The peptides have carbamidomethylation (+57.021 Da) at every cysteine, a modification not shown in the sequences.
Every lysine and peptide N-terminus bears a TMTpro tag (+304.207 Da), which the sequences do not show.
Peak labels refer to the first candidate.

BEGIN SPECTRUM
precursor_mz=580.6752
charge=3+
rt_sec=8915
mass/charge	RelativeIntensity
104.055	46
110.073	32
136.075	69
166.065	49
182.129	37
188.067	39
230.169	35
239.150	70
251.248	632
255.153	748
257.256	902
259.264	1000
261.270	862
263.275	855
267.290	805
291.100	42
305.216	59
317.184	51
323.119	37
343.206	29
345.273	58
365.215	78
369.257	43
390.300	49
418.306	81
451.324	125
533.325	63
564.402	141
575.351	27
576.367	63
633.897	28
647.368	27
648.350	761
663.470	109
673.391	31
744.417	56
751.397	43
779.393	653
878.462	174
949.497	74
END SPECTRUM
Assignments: {"104.055": "imm. M", "305.216": "intact tag", "390.300": "a1", "418.306": "b1", "451.324": "y1", "533.325": "b2", "564.402": "y2", "648.350": "b3", "663.470": "y3", "751.397": "a4", "779.393": "b4", "878.462": "b5", "949.497": "b6"}
Match: IDDMVAQVLK
Probability: 0.99
Molecular formula: C65[13C]14H136N14[15N]4O22S | Theoretical neutral mass: 1739.0148 Da | Intensity explained: 26% | Cleavages seen: 9 of 9 | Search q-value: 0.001 | Neutral mass: 1739.004 Da | Peptide ends: one end was not made by the enzyme | Residues whose order the peaks leave open: none

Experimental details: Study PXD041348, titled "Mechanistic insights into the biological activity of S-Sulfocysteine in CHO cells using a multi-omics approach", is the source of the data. The analysed material came from Cricetulus griseus. Cleavage enzyme: trypsin. Spectra were acquired on timsTOF Pro.